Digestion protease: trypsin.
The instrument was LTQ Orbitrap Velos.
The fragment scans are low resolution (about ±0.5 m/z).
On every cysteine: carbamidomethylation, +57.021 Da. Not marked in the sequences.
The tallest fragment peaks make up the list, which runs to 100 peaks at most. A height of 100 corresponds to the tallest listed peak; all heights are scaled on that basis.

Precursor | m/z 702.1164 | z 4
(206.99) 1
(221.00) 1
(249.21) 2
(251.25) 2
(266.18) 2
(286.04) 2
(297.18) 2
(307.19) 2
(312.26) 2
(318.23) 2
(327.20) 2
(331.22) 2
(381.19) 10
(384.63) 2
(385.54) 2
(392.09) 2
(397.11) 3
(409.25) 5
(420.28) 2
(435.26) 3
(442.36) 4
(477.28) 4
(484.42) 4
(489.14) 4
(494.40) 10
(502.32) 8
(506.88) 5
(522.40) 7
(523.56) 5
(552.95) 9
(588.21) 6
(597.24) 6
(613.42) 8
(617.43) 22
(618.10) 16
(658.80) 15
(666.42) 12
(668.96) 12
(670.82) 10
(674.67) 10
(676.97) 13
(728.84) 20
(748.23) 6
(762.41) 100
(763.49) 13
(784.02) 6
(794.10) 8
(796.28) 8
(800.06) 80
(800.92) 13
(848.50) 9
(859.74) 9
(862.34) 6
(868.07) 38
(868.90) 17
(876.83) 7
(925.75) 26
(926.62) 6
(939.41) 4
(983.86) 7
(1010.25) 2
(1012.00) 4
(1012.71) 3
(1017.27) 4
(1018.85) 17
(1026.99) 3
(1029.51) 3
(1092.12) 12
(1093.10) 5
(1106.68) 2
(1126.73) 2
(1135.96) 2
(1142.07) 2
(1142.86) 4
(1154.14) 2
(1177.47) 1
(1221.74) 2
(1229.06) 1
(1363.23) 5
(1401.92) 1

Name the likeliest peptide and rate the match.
{"GFGFITFADPSVVDKVIEDTHVINGK": "near certain, 99%"}

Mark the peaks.
y3 318.23
a4 381.19
b4 409.25
y8^2 442.36
a5 494.40
y9^2 506.88
b5 522.40
y17^3 617.43
y12^2 676.97
y21^3 762.41
y14^2 784.02
y22^3 800.06
y24^3 or b24^3 868.07
y17^2 925.75
y19^2 1018.85
y20^2 1092.12
y21^2 1142.86

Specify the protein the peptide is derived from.
RRM domain-containing protein (AXX17_At3g13400, A0A178VK17), residues 61 to 86; it is shared, with other genes numbering 3.

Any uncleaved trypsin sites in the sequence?
1 (after K15).

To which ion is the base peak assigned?
The identity of the m/z 762.41 peak is y21^3: the last 21 residues (TFADPSVVDKVIEDTHVINGK), charge 3+.